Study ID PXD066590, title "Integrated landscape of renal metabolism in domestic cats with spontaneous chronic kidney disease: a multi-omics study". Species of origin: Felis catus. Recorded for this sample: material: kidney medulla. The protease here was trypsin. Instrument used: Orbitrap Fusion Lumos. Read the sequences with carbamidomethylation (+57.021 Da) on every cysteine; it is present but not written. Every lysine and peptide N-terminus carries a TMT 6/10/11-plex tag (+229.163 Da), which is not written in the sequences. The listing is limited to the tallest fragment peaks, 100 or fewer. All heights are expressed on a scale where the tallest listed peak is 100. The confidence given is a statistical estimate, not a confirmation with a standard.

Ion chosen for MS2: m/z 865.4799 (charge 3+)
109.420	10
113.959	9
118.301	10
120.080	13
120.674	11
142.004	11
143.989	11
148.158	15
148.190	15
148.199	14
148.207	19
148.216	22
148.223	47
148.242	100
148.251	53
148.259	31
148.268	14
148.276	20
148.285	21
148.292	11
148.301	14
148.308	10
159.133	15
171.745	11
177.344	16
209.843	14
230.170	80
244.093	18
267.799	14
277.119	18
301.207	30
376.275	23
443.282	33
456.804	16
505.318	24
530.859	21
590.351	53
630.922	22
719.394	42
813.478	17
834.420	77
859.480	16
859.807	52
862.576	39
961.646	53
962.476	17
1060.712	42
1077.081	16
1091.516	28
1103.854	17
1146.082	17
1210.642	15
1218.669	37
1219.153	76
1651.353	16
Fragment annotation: {"376.28": "y1", "505.32": "y2", "862.58": "y3", "961.65": "y4", "1060.71": "y5", "530.86": "y5²⁺", "630.92": "y7²⁺", "301.21": "b1", "443.28": "b3", "590.35": "b4", "719.39": "b5", "834.42": "b6", "962.48": "b7", "1091.52": "b8", "859.48": "p-H2O³⁺", "859.81": "p-NH3³⁺", "120.08": "imm(F)", "230.17": "intact tag"}
Suggested sequence: AAAFEDQENETVVVKEK
Confidence: almost certain
Alternative assignments: nothing close
PTMs: only the fixed ones
Formula: C106[13C]12H191N24[15N]3O37
Error: -1.1 ppm
Cleavages seen: 13 of 16
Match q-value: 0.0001
From protein: Talin 1 (TLN1, A0ABI7X3Y4)
Position in protein: 2494-2510
Measured neutral mass: 2593.418 Da
Stretches of unproven order: N9-E10, T11-V12